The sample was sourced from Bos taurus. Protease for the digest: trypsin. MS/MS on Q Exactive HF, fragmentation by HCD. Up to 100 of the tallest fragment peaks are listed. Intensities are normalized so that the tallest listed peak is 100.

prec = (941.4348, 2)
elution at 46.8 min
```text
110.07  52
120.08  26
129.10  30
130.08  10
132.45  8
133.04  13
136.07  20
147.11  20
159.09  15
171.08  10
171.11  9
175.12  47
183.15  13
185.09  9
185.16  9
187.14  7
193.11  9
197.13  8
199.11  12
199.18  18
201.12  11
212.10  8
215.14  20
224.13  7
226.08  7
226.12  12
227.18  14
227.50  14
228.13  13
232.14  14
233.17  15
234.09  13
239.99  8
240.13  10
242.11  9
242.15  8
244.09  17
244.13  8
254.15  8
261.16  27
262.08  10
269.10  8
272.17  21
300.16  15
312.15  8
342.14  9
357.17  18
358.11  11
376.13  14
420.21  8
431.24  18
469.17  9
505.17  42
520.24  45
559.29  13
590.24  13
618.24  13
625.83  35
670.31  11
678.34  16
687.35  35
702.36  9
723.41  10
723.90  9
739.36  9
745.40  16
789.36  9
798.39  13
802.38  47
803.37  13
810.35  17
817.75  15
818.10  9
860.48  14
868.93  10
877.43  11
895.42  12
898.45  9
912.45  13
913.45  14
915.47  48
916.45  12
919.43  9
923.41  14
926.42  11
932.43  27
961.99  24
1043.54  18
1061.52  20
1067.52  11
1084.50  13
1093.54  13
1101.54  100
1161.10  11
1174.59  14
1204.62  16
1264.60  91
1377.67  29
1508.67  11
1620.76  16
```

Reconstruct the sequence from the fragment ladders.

The precursor at m/z 941.4348 with charge 2+ has a neutral mass of 1880.855 Da.

y series, C-terminal end first, starting from the mass of water plus a proton (19.018):
y1 175.12: +156.10 = R
y2 232.14: +57.02 = G
y4 431.24: +199.10 = a gap (could be A + Q, in either order)
y5 559.29: +128.05 = Q
y6 687.35: +128.06 = Q
y7 802.38: +115.03 = D
y8 915.47: +113.09 = L/I
y9 1101.54: +186.07 = W
y10 1264.60: +163.06 = Y
y11 1377.67: +113.07 = L/I
y13 1620.76: +243.09 = a gap (could be D + Q, or E + N, or G + W, in either order)
From the last y ion up to MH+: 261.10 = a gap (could be F + N, in either order)

b ions read from the N-terminal end; the starting point is a proton (1.007):
b2 262.08: +261.07 = a gap (could be C(+57.02) + T, or M(+15.99) + N, in either order)
b3 376.13: +114.05 = N
b4 505.17: +129.04 = E

These steps get as far as (261.07 Da)NELYWLDQQ(199.10 Da)GR, leaving the gaps open. L stands for leucine or isoleucine, which have the same mass.

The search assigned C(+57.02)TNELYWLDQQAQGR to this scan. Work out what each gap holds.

261.07 = C(+57.02)T (calculated 261.078)
199.10 = AQ (calculated 199.096)
The peptide's calculated mass is 1880.848 Da.

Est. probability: 99%
Fragment annotation:
a1 133.04
immonium Y 136.07
immonium W 159.09
y1 175.12
y2 232.14
a2 234.09
b2 262.08
internal NEL 357.17
b3-H2O 358.11
b3 376.13
y4 431.24
b4 505.17
internal NELY 520.24
y5 559.29
y6-NH3 670.31
y6 687.35
y7 802.38
y8-NH3 898.45
y8 915.47
parent-H2O++ 932.43
y9-NH3 1084.50
y9 1101.54
y10 1264.60
y11 1377.67
y13 1620.76